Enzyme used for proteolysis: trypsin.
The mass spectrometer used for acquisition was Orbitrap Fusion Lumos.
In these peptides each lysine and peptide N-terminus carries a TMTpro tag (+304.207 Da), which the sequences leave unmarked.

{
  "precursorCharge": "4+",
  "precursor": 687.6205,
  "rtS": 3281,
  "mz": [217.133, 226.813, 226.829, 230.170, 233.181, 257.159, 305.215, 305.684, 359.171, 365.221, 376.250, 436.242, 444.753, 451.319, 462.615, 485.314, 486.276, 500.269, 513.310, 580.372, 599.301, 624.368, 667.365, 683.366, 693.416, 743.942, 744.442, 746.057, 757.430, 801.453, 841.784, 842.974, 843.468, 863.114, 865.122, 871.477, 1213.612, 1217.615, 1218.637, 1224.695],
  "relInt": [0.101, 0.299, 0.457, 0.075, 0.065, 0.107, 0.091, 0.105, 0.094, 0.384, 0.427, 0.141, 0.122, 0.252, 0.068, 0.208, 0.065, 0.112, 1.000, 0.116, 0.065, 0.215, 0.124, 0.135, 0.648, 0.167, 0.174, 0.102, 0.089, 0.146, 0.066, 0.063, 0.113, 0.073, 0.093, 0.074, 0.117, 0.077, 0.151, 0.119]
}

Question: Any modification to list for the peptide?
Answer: Yes, it is modified: oxidation on M7.

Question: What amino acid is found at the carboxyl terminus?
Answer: Lysine [K].

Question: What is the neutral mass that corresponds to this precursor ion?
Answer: The neutral mass is 2746.453 Da, from (m/z − 1.00728) × 4.

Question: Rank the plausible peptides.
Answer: AHPFNQM(+15.99)DTPEEFKK
Est. probability: 99%

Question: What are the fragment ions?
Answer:
- b(2)++, 257.159
- whole tag, 305.215
- b(3)++, 305.684
- int. PFN, 359.171
- b(1)+, 376.250
- b(5)++, 436.242
- y(1)+, 451.319
- y(6)+++, 462.615
- a(2)+, 485.314
- b(6)++, 500.269
- b(2)+, 513.310
- y(4)++, 580.372
- precursor-NH3++++, 683.366
- y(6)++, 693.416
- y(7)++, 743.942
- y(7)++ isotope, 744.442
- b(4)+, 757.430
- y(8)++, 801.453
- b(5)+, 871.477

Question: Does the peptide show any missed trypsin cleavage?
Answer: 1 (after K14).

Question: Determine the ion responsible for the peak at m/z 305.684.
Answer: Assignment for m/z 305.684: b(3)++, i.e. the first 3 residues (AHP), charge 2+.

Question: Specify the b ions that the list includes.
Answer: b1, b2, b3, b4, b5 and b6.